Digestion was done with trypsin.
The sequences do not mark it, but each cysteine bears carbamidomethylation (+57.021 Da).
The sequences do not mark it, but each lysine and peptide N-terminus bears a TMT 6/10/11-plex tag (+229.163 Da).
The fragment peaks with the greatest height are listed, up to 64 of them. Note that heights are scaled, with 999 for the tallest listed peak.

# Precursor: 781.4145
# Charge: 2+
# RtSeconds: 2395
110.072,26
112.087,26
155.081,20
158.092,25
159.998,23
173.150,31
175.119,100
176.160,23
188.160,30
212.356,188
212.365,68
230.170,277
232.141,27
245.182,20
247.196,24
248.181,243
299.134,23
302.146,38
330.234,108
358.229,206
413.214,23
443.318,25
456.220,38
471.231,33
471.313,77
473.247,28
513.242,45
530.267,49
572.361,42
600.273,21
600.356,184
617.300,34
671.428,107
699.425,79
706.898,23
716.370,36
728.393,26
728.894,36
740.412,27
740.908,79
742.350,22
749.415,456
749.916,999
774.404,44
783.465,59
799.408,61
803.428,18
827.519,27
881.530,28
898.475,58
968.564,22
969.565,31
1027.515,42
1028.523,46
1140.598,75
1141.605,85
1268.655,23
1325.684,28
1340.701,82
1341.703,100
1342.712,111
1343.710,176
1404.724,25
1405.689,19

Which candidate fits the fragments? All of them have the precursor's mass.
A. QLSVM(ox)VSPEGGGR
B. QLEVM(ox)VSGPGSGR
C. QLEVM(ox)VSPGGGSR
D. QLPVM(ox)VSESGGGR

B - QLEVM(ox)VSGPGSGR. Count the b and y ions that match: 4 for A, 10 for B, 8 for C and 4 for D.

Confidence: confident, 99%
Fragment ions: R-NH3 immonium at 112.087, y1-NH3 at 158.092, y1 at 175.119, tag ion at 230.170, y2 at 232.141, internal-SGPG at 299.134, y3-NH3 at 302.146, a1 at 330.234, b1 at 358.229, a2 at 443.318, y5-NH3 at 456.220, b2 at 471.313, y5 at 473.247, y6-NH3 at 513.242, y6 at 530.267, a3 at 572.361, y7-NH3 at 600.273, b3 at 600.356, y7 at 617.300, a4 at 671.428, b4 at 699.425, y8 at 716.370, precursor-CH4SO++ at 749.415, y9-CH4SO at 799.408, b6-CH4SO at 881.530, y10-CH4SO at 898.475, b7-CH4SO at 968.564, y11-CH4SO at 1027.515, y11-CH4SO 13C at 1028.523, y12-CH4SO at 1140.598, y12-CH4SO 13C at 1141.605